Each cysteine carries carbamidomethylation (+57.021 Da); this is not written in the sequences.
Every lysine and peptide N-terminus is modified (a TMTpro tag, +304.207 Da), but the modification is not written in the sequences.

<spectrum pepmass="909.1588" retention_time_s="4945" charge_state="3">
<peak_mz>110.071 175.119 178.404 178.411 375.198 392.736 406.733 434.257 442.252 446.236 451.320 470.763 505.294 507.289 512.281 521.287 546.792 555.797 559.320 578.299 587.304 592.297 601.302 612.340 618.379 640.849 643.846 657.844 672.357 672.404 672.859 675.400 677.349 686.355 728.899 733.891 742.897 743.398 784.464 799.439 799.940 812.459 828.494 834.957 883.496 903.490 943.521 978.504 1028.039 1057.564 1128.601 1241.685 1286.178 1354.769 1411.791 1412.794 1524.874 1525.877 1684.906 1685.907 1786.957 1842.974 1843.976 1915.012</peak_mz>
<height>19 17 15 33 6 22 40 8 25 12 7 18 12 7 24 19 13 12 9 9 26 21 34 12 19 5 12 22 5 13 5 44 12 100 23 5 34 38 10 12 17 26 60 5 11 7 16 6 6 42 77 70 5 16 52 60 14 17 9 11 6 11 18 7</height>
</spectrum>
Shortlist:
- EAIGHAGTCLGILANDGVLLAAER, probability 0.99
Share of listed intensity explained: 84% | Bonds covered: 21 of 23 | Protein match: Proteasome subunit alpha type-4 (PSMA4, P25789) | Measured neutral mass: 2724.455 Da | Termini: one end was not made by the enzyme
Fragment matches: 110.071 = imm(H), 175.119 = y1, 375.198 = y3, 406.733 = b5^2+, 434.257 = b1, 442.252 = b6^2+, 446.236 = y4, 470.763 = b7^2+, 505.294 = b2, 512.281 = b8-H2O^2+, 521.287 = b8^2+, 555.797 = y11-H2O^2+, 559.320 = y5, 592.297 = b9-H2O^2+, 601.302 = b9^2+, 612.340 = y12-H2O^2+, 618.379 = b3, 657.844 = b10^2+, 672.404 = y6, 675.400 = b4, 677.349 = b11-H2O^2+, 686.355 = b11^2+, 733.891 = b12-H2O^2+, 742.897 = b12^2+, 743.398 = b12^2+ iso1, 784.464 = a5, 799.439 = b13^2+, 799.940 = b13^2+ iso1, 812.459 = b5, 828.494 = y8, 834.957 = b14^2+, 883.496 = b6, 903.490 = prec-NH3^3+, 943.521 = y9, 1057.564 = y10, 1128.601 = y11, 1241.685 = y12, 1354.769 = y13, 1411.791 = y14, 1412.794 = y14 iso1, 1524.874 = y15, 1525.877 = y15 iso1, 1684.906 = y16, 1685.907 = y16 iso1, 1842.974 = y18, 1843.976 = y18 iso1

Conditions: The sample comes from Homo sapiens. Conditions of this sample: strain: HCT116; material: cell lysate; extract: soluble fraction after 48-58 °C heat gradient; multiplexed treatments: water control, O-acetyl-ADP-ribose, ADP-ribose, nicotinamide, NAD, AMP (1 mM each). Digestion of the proteins employed trypsin. Setup: Orbitrap Fusion Lumos, HCD.